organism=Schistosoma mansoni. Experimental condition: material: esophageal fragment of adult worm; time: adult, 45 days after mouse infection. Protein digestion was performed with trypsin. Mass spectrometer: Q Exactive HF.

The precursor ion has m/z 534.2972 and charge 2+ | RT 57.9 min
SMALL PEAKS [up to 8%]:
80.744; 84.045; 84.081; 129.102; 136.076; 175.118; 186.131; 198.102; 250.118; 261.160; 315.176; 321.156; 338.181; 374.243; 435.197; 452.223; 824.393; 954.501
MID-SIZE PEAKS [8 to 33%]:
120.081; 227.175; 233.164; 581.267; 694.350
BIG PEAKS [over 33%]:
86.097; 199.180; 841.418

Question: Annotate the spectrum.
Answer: [(84.045, "immonium E-H2O"), (86.097, "immonium L/I"), (120.081, "immonium F"), (136.076, "immonium Y"), (175.118, "y1"), (199.180, "a2"), (227.175, "b2"), (233.164, "IF-CO internal"), (261.160, "IF internal"), (321.156, "y2-NH3"), (338.181, "y2"), (374.243, "b3"), (435.197, "y3-NH3"), (452.223, "y3"), (581.267, "y4"), (694.350, "y5"), (824.393, "y6-NH3"), (841.418, "y6"), (954.501, "y7")]

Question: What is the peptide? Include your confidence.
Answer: LIFLENYR
Estimated probability: 99%
Other possibilities: -

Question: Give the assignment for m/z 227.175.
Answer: Peak m/z 227.175 -> b2: the first 2 residues (LI), charge 1+.

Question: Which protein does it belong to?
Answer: Alpha-1,4 glucan phosphorylase (A0A3Q0KNL7), residues 638 to 645.

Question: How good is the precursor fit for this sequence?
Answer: The error is -1.2 ppm relative to the theoretical m/z of 534.2978.

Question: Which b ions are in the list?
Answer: b2 and b3.